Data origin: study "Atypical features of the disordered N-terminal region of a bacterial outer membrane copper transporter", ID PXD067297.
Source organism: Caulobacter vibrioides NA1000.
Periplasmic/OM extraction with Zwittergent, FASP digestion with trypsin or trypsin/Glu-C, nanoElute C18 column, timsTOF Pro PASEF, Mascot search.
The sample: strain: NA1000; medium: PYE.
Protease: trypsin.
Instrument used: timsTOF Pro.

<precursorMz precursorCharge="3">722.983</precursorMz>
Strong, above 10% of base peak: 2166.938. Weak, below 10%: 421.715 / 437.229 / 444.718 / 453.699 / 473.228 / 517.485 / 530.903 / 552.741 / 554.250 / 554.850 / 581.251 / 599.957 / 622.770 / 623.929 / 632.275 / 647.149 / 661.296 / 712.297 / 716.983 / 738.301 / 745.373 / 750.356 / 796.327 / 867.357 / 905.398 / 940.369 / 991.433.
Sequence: GQLHAWGHGC[Carbamidomethyl]GTC[Carbamidomethyl]PAC[Carbamidomethyl]ELR, 90%
Modified residues: carbamidomethylation on C10, carbamidomethylation on C13 and carbamidomethylation on C16
Elemental formula: C89H135N31O27S3
Matched intensity: 83%
Protein match: 7-cyano-7-deazaguanine synthase (queC, B8H3X3)
Position in protein: 207-225
Measured neutral mass: 2165.927 Da
Order not shown by the fragments: G1-Q2, L3-G7, H8-C10, P14-E17, L18-R19
Annotation: parent at 2166.938 | y17++ at 991.433 | b12-H2O++ at 622.770 | y6 at 745.373 | b16-NH3++ at 867.357 | parent-H2O+++ at 716.983 | b17++ at 940.369 | b11++ at 581.251 | y7 at 905.398 | b7 at 750.356 | b10++ at 552.741